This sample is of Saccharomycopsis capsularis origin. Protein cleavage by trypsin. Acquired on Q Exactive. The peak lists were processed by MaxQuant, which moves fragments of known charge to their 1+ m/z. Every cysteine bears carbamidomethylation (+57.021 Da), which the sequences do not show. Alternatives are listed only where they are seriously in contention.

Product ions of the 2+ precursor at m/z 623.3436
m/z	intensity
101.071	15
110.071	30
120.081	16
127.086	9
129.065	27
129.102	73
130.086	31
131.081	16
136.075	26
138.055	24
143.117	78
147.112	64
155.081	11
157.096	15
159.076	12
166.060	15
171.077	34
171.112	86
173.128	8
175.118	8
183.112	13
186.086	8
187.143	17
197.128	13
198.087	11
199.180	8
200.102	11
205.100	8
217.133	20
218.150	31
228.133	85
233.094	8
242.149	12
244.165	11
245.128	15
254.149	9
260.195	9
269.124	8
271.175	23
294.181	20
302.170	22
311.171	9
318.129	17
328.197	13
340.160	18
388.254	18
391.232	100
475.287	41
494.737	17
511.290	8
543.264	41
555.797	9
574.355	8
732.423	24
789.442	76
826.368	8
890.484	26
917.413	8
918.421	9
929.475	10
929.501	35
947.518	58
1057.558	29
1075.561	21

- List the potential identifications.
  1) VAGAGTGGTVSGIAK (0.99)

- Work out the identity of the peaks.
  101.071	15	int(AG-CO)
110.071	30	?
120.081	16	?
127.086	9	?
129.065	27	int(AG)
129.102	73	y_1-H2O
130.086	31	y_1-NH3
131.081	16	int(GT-CO)
136.075	26	?
138.055	24	?
143.117	78	a_2
147.112	64	y_1
155.081	11	?
157.096	15	?
159.076	12	int(GT)
166.060	15	?
171.077	34	?
171.112	86	b_2
173.128	8	?
175.118	8	?
183.112	13	?
186.086	8	int(GAG)
187.143	17	?
197.128	13	?
198.087	11	?
199.180	8	?
200.102	11	int(AGA)
205.100	8	?
217.133	20	?
218.150	31	y_2
228.133	85	b_3
233.094	8	?
242.149	12	int(GIA)
244.165	11	?
245.128	15	?
254.149	9	?
260.195	9	?
269.124	8	?
271.175	23	?
294.181	20	?
302.170	22	?
311.171	9	?
318.129	17	?
328.197	13	?
340.160	18	?
388.254	18	y_4
391.232	100	?
475.287	41	y_5
494.737	17	?
511.290	8	?
543.264	41	?
555.797	9	?
574.355	8	y_6
732.423	24	y_8
789.442	76	y_9
826.368	8	?
890.484	26	y_10
917.413	8	?
918.421	9	?
929.475	10	?
929.501	35	y_11-H2O
947.518	58	y_11
1057.558	29	y_13-H2O
1075.561	21	y_13

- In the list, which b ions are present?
  b2 and b3.

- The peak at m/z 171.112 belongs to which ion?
  m/z 171.112 is b_2: the first 2 residues (VA), charge 1+.

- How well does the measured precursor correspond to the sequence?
  Computed m/z 623.3435, giving +0.1 ppm error.

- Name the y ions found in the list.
  y1, y2, y4, y5, y6, y8, y9, y10, y11 and y13.